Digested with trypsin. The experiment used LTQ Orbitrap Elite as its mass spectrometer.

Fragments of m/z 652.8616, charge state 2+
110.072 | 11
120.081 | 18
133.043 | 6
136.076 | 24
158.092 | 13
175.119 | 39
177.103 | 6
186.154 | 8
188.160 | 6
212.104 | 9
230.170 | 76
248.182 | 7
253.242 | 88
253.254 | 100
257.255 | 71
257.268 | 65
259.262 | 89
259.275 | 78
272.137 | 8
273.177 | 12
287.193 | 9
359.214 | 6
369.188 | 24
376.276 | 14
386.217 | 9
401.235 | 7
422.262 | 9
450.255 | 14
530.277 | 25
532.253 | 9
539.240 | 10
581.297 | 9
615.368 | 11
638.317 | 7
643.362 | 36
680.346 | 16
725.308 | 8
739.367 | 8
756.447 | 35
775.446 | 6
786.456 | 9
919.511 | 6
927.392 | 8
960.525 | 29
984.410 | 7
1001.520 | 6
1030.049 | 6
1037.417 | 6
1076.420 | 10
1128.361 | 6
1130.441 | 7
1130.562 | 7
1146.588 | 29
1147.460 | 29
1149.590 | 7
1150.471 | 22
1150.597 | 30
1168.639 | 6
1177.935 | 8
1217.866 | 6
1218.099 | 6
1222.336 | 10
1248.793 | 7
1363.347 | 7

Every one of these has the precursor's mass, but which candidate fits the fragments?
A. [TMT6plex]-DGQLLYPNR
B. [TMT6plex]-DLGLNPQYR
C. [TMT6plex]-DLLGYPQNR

(A)
A count of matched b and y ions gives 8 for A, 2 for B and 2 for C.

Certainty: very strong, 98%
Ion assignments: 136.08 [immonium Y] | 158.09 [y1-NH3] | 175.12 [y1] | 230.17 [cleaved tag] | 272.14 [y2-NH3] | 369.19 [y3-NH3] | 386.22 [y3] | 530.28 [b3] | 532.25 [y4-NH3] | 615.37 [a4] | 643.36 [b4] | 756.45 [b5] | 775.45 [y6] | 919.51 [b6] | 960.53 [y8]